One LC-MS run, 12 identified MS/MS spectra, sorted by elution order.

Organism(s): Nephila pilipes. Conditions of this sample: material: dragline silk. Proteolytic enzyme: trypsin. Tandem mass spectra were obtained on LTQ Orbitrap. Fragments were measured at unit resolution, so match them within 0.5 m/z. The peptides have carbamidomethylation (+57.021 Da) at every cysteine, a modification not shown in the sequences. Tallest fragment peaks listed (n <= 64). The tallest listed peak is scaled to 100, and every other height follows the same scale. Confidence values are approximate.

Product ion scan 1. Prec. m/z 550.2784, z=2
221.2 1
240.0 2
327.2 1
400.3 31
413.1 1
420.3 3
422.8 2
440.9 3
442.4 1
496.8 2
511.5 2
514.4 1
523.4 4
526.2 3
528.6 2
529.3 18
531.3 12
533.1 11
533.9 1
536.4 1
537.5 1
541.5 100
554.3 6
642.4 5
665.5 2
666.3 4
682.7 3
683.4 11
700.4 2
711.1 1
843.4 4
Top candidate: QQSNIEPQR
Match probability: 99%
Chemical formula: C44H74N16O17
Theoretical neutral mass: 1098.5418 Da
Matched intensity: 74%
What each peak is: 400.3 y3 +PQR | 529.3 y4 +E | 642.4 y5 +I | 843.4 y7 +SN | 700.4 b6 | 240.0 b2-NH3 | 554.3 b5-NH3 | 683.4 b6-NH3 | 541.5 p-H2O++

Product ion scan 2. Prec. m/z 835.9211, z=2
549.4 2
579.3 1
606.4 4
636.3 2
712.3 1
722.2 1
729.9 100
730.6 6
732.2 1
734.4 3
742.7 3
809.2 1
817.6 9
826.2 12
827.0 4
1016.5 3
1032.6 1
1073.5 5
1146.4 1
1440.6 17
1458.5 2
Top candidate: VIPNTNTNSPSTNSPK
Match probability: 90%
Chemical formula: C69H115N21O27
Theoretical neutral mass: 1669.8271 Da
Matched intensity: 71%
What each peak is: 817.6 y8 | 1458.5 y14 | 729.9 y14++ | 1440.6 y14-H2O

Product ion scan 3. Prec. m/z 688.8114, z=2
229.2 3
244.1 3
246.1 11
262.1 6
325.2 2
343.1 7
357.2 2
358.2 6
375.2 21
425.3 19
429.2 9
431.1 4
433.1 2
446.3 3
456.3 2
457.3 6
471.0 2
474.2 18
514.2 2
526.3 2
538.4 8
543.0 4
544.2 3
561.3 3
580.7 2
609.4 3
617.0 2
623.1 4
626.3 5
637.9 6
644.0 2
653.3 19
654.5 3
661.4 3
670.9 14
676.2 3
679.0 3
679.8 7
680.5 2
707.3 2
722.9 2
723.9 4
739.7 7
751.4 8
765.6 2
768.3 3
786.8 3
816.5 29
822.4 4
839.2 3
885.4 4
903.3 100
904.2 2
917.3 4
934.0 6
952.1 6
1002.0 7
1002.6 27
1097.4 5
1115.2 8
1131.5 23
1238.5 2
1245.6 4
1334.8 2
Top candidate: MNEVSYDLYSR
Match probability: 99%
Chemical formula: C59H89N15O21S
Theoretical neutral mass: 1375.6078 Da
Matched intensity: 70%
What each peak is: 262.1 y2 +SR | 425.3 y3 +Y | 538.4 y4 +L | 653.3 y5 +D | 816.5 y6 +Y | 903.3 y7 +S | 1002.6 y8 +V | 1131.5 y9 +E | 1245.6 y10 +N | 246.1 b2 +MN | 375.2 b3 +E | 474.2 b4 +V | 561.3 b5 +S | 839.2 b7 +YD | 1115.2 b9 +LY | 244.1 y2-H2O | 885.4 y7-H2O | 229.2 b2-NH3 | 357.2 b3-H2O | 358.2 b3-NH3 | 456.3 b4-H2O | 457.3 b4-NH3 | 707.3 b6-NH3 | 822.4 b7-NH3 | 1097.4 b9-H2O | 446.3 a4 | 679.8 p-H2O++ | 904.2 y7 13C

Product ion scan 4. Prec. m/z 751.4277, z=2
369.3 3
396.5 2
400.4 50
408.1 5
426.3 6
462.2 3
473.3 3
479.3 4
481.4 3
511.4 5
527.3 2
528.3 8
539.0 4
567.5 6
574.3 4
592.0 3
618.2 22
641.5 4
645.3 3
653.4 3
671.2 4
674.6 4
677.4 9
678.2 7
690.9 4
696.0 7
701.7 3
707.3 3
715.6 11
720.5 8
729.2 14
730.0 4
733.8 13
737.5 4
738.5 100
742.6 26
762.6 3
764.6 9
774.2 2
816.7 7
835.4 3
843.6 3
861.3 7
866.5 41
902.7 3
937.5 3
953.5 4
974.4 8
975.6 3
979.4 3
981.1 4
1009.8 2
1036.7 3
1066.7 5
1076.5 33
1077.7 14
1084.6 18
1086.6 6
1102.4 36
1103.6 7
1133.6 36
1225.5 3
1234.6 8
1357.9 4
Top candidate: GPLTGPIQPLQPQR
Match probability: 99%
Chemical formula: C67H112N20O19
Theoretical neutral mass: 1500.8413 Da
Matched intensity: 69%
What each peak is: 400.4 y3 +PQR | 528.3 y4 +Q | 641.5 y5 +L | 738.5 y6 +P | 866.5 y7 +Q | 1076.5 y9 +PI | 539.0 y9++ | 1133.6 y10 +G | 567.5 y10++ | 1234.6 y11 +T | 674.6 y12++ +L | 369.3 b4 | 426.3 b5 +G | 764.6 b8 +PIQ | 861.3 b9 +P | 974.4 b10 +L | 1102.4 b11 +Q | 408.1 b5-H2O | 1084.6 b11-H2O | 618.2 y11++ or b7-H2O | 742.6 p-H2O++ | 975.6 b10 13C | 1103.6 b11 13C

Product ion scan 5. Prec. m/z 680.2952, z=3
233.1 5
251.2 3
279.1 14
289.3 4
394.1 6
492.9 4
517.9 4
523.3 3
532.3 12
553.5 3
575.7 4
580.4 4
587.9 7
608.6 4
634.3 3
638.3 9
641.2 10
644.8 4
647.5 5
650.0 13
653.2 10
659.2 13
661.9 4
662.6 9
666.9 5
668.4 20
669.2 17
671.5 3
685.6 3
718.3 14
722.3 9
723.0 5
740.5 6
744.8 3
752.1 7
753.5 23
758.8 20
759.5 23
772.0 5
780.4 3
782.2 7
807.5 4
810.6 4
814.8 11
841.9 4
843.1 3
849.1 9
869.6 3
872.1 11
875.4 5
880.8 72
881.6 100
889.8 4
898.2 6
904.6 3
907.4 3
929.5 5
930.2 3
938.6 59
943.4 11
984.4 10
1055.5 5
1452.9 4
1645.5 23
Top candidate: YDDEM[Oxidation]ANEADEVFHLPK
Match probability: 99%
Chemical formula: C88H127N21O33S
Theoretical neutral mass: 2037.8626 Da
Matched intensity: 40%
What each peak is: 641.2 y5 | 740.5 y6 +V | 984.4 y8 +DE | 1055.5 y9 +A | 758.8 y13++ | 1645.5 y14 +E | 880.8 y15++ +D | 938.6 y16++ +D | 279.1 b2 +YD | 394.1 b3 +D | 841.9 b14++ | 898.2 b15++ +L | 722.3 y6-H2O | 650.0 y11++ or b11++ | 814.8 y14-NH3++ or y14-H2O++ | 872.1 y15-H2O++ or y15-NH3++

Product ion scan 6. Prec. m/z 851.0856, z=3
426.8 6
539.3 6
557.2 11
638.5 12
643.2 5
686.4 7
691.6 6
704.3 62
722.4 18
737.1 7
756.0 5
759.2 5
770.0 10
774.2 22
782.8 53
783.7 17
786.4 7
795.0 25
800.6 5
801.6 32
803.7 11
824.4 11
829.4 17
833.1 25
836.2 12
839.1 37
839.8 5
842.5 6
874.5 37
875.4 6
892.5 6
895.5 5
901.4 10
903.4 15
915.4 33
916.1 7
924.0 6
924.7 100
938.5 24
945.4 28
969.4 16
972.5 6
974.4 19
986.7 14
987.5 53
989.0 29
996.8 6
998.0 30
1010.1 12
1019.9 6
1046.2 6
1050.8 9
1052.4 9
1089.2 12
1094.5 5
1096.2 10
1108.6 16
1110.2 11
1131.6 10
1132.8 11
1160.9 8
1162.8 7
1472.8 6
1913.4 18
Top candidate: VADASIM[Oxidation]PSVPSGNTYAPTVMIGEK
Match probability: 90%
Chemical formula: C110H179N27O38S2
Theoretical neutral mass: 2550.2346 Da
Matched intensity: 59%
What each peak is: 874.5 y8 | 945.4 y9 +A | 1108.6 y10 +Y | 782.8 y15++ | 924.7 y18++ +PSV | 998.0 y19++ +M[Oxidation] | 557.2 b6 | 704.3 b7 +M[Oxidation] | 801.6 b8 +P | 987.5 b10 +SV | 722.4 b15++ | 803.7 b16++ +Y | 839.1 b17++ +A | 938.5 b19++ +PT | 1110.2 b22++ +VMI | 989.0 y19-H2O++ | 1089.2 y21-H2O++ | 539.3 b6-H2O | 686.4 b7-H2O | 969.4 b10-H2O | 795.0 b16-H2O++ | 875.4 y8 13C

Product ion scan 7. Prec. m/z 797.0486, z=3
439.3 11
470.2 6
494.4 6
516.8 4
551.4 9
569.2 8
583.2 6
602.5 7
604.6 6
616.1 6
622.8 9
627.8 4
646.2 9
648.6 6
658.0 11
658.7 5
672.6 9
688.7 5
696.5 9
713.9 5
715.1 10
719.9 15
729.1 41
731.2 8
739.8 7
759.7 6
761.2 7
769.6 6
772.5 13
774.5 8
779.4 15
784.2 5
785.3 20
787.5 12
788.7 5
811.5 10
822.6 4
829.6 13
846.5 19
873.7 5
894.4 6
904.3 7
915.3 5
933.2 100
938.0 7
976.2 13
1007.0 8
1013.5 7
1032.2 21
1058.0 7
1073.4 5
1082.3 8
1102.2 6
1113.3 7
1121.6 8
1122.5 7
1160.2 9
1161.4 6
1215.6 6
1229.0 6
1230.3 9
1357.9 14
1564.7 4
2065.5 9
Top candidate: LIKDILDSDSEQVSDEYYEK
Match probability: 99%
Chemical formula: C104H161N23O41
Theoretical neutral mass: 2388.1220 Da
Matched intensity: 50%
What each peak is: 439.3 y3 +YEK | 602.5 y4 +Y | 731.2 y5 +E | 846.5 y6 +D | 933.2 y7 +S | 1032.2 y8 +V | 516.8 y8++ | 688.7 y11++ +SEQ | 1082.3 y18++ | 470.2 b4 | 583.2 b5 +I | 696.5 b6 +L | 811.5 b7 +D | 1013.5 b9 +SD | 1357.9 b12 +SEQ | 729.1 b13++ +V | 772.5 b14++ +S | 894.4 b16++ +DE | 976.2 b17++ +Y | 915.3 y7-H2O | 719.9 b13-H2O++

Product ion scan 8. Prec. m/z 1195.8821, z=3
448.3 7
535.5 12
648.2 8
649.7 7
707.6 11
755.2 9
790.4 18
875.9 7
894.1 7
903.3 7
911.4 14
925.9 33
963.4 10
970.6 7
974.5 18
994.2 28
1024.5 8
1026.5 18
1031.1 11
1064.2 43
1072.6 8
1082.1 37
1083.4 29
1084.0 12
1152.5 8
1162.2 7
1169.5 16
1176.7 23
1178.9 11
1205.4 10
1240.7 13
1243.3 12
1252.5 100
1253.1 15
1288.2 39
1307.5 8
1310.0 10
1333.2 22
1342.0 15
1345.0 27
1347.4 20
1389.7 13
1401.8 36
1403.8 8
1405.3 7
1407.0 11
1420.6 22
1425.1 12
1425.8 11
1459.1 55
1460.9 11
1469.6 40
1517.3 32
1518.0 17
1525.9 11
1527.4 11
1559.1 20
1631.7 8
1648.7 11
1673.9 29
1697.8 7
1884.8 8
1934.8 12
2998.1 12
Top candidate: NQPESLNNNAPQINNSPSFNSNDDAIAAISDEGK
Match probability: 99%
Chemical formula: C147H229N45O60
Theoretical neutral mass: 3584.6251 Da
Matched intensity: 61%
What each peak is: 448.3 y4 | 535.5 y5 +S | 648.2 y6 +I | 790.4 y8 +AA | 903.3 y9 +I | 974.5 y10 +A | 925.9 y18++ | 1026.5 y20++ +NS | 1083.4 y21++ +N | 1252.5 y24++ +PQI | 1288.2 y25++ +A | 1345.0 y26++ +N | 1401.8 y27++ +N | 1459.1 y28++ +N | 1559.1 y30++ +SL | 1307.5 b12 | 1420.6 b13 +I | 1342.0 b25++ | 1469.6 b28++ +IAA | 1525.9 b29++ +I | 1072.6 y11-NH3 | 1631.7 b15-NH3 | 1082.1 b20-H2O++ | 1333.2 b25-H2O++ | 1389.7 b26-H2O++ | 1425.1 b27-H2O++ | 1460.9 b28-H2O++ | 1517.3 b29-H2O++ | 755.2 a7 | 1648.7 b15 or y16-H2O

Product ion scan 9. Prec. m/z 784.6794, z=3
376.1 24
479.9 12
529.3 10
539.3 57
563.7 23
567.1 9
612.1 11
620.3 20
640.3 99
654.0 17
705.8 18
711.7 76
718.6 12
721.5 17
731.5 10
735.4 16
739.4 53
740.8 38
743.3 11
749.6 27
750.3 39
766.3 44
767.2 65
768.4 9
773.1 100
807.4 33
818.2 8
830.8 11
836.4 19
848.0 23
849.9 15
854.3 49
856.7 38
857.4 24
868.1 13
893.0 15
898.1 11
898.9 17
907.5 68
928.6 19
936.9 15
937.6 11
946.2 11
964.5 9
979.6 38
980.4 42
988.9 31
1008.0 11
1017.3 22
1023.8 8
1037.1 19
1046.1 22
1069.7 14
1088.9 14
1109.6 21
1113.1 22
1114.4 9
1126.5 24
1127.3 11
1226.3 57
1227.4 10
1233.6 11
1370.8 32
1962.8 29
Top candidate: GDFCSSTVQMLGSNEVTYNSR
Match probability: 99%
Chemical formula: C96H150N28O37S2
Theoretical neutral mass: 2351.0158 Da
Matched intensity: 51%
What each peak is: 376.1 y3 +NSR | 539.3 y4 +Y | 640.3 y5 +T | 739.4 y6 +V | 1069.7 y9 +SNE | 1126.5 y10 +G | 563.7 y10++ | 620.3 y11++ +L | 1370.8 y12 +M | 750.3 y13++ +Q | 849.9 y15++ +TV | 936.9 y17++ +SS | 1017.3 y18++ +C | 567.1 b5 | 854.3 b8 +STV | 1226.3 b11 +QML | 743.3 b14++ +GSN | 807.4 b15++ +E | 856.7 b16++ +V | 907.5 b17++ +T | 988.9 b18++ +Y | 1046.1 b19++ +N | 1008.0 y18-H2O++ | 836.4 b8-H2O | 848.0 b16-H2O++ | 1037.1 b19-H2O++ | 964.5 y8-H2O or b9-H2O | 1127.3 y10 13C | 1227.4 b11 13C

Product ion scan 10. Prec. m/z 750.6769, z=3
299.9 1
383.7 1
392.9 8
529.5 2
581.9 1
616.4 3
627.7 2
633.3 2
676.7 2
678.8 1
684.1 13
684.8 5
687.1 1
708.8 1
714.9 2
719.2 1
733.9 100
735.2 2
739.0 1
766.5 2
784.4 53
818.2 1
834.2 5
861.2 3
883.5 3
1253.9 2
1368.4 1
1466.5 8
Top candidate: NPAYCDIPCYLVPASPCPR
Match probability: 90%
Chemical formula: C98H148N26O29S3
Theoretical neutral mass: 2249.0068 Da
Matched intensity: 87%
What each peak is: 529.5 y4 | 616.4 y5 +S | 784.4 y7 +PA | 392.9 y7++ | 883.5 y8 +V | 834.2 b7 | 684.1 b11++ | 1466.5 b12 +V | 733.9 b12++ | 861.2 b15++ +PAS | 766.5 y7-H2O

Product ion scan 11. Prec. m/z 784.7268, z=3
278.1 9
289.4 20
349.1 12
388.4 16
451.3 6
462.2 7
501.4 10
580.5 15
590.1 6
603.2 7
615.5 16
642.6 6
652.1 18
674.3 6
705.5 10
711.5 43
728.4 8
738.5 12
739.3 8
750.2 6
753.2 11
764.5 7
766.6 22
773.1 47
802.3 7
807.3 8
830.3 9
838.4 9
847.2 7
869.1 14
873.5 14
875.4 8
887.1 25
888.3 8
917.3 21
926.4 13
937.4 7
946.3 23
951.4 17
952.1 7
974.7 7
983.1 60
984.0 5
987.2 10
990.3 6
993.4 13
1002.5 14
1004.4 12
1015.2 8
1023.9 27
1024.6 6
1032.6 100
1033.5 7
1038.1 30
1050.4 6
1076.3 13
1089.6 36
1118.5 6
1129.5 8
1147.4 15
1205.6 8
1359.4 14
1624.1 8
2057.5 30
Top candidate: NYALQSGLSAAASNEM[Oxidation]LNLVNR
Match probability: 99%
Chemical formula: C98H162N30O35S
Theoretical neutral mass: 2351.1540 Da
Matched intensity: 52%
What each peak is: 289.4 y2 +NR | 388.4 y3 +V | 501.4 y4 +L | 615.5 y5 +N | 728.4 y6 +L | 875.4 y7 +M[Oxidation] | 1004.4 y8 +E | 1118.5 y9 +N | 1205.6 y10 +S | 674.3 y12++ +AA | 753.2 y14++ +SA | 838.4 y16++ +GL | 946.3 y18++ +QS | 1002.5 y19++ +L | 1038.1 y20++ +A | 278.1 b2 +NY | 349.1 b3 +A | 462.2 b4 +L | 926.4 b18++ | 983.1 b19++ +L | 1032.6 b20++ +V | 1089.6 b21++ +N | 711.5 y6-NH3 | 1023.9 b20-H2O++

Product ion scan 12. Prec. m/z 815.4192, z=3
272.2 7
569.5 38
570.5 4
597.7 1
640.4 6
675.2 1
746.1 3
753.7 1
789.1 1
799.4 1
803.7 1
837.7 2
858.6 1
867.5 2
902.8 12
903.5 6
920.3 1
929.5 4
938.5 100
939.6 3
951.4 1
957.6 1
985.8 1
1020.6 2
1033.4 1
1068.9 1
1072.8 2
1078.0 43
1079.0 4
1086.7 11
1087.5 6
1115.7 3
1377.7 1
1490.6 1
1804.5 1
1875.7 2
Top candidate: GPVGYGGSSSASAAEVISNLAPSIPR
Match probability: 99%
Chemical formula: C105H170N30O37
Theoretical neutral mass: 2443.2343 Da
Matched intensity: 81%
What each peak is: 272.2 y2 +PR | 569.5 y5 +PSI | 640.4 y6 +A | 746.1 b17++ | 902.8 b20++ +SNL | 1875.7 b21 +A | 938.5 b21++ | 1086.7 b24++ +PSI | 1078.0 b24-H2O++ | 570.5 y5 13C